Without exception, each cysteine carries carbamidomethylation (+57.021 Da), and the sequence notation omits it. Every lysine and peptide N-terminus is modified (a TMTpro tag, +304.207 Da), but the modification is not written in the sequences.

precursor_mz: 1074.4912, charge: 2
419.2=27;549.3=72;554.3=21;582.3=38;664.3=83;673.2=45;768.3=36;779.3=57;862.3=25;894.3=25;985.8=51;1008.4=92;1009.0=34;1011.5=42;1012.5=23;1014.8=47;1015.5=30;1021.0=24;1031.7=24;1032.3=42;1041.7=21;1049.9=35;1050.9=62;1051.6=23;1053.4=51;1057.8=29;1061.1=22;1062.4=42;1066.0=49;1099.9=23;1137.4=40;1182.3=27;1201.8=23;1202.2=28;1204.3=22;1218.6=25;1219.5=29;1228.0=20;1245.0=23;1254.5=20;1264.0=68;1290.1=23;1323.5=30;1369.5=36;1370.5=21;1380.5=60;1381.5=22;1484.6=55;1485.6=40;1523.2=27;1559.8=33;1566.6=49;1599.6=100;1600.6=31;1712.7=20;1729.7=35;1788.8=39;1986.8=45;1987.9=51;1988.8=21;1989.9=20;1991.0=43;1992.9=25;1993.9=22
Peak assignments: b1 (419.2) | y4 (549.3) | a2 (554.3) | b2 (582.3) | y5 (664.3) | b3 (768.3) | y6 (779.3) | y7 (894.3) | b5 (1011.5) | b5 isotope (1012.5) | b6-NH3 (1051.6) | y10 (1137.4) | b8 (1254.5) | y11 (1323.5) | b9 (1369.5) | b9 isotope (1370.5) | y12 (1380.5) | y12 isotope (1381.5) | b10 (1484.6) | b10 isotope (1485.6) | y13 (1566.6) | b11 (1599.6) | b11 isotope (1600.6) | b12 (1712.7) | y14 (1729.7)
Top hit: NYWGWGGEDDDIFNR
P(correct): 99%
Modifications: only the fixed ones; Precursor error: +0.4 ppm; Measured neutral mass: 2146.968 Da; Termini: one end was not made by the enzyme

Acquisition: The material is from Macaca mulatta. The protease used was trypsin. The instrument in this experiment was Orbitrap Fusion. Expect fragment mass errors of up to 0.5 m/z.